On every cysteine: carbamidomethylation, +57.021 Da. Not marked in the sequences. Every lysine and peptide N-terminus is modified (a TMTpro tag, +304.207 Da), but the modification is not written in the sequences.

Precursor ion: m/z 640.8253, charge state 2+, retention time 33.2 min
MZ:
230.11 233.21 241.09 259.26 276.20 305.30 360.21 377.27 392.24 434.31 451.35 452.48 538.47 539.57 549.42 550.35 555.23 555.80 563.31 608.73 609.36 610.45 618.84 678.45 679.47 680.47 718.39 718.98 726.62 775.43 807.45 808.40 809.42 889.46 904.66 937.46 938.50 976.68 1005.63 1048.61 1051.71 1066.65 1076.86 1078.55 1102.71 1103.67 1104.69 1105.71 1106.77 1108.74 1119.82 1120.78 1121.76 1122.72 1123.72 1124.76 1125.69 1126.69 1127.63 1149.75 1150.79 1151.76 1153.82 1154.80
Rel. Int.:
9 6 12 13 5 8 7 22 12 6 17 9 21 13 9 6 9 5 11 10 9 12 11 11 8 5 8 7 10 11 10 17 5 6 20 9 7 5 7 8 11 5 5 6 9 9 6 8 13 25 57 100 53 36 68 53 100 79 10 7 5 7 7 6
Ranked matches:
1. SYYGETTR | 90%
Molecular formula: C50[13C]7H86N12[15N]2O19 | Precursor mass error: -0.7 ppm | Matched intensity: 11% | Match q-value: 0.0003 | Protein match: Apical junction component 1 homolog (Ajm1, A2AJA9) | Residues: 343-350 | Organism: Mus musculus
Marked peaks:
mz,ion
259.26,y2-NH3
276.20,y2
360.21,y3-NH3
377.27,y3
392.24,b1
555.23,b2
563.31,y5
718.39,b3
775.43,b4
889.46,y7
1005.63,b6
1078.55,a7

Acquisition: Source species: Mus musculus. Experimental condition: material: cerebellum; tmt mix: wild type and Fmr1 knockout. The proteins had been digested by trypsin. The mass spectrometer used was Orbitrap Eclipse, with HCD as the fragmentation method. Fragments were measured at unit resolution, so match them within 0.5 m/z.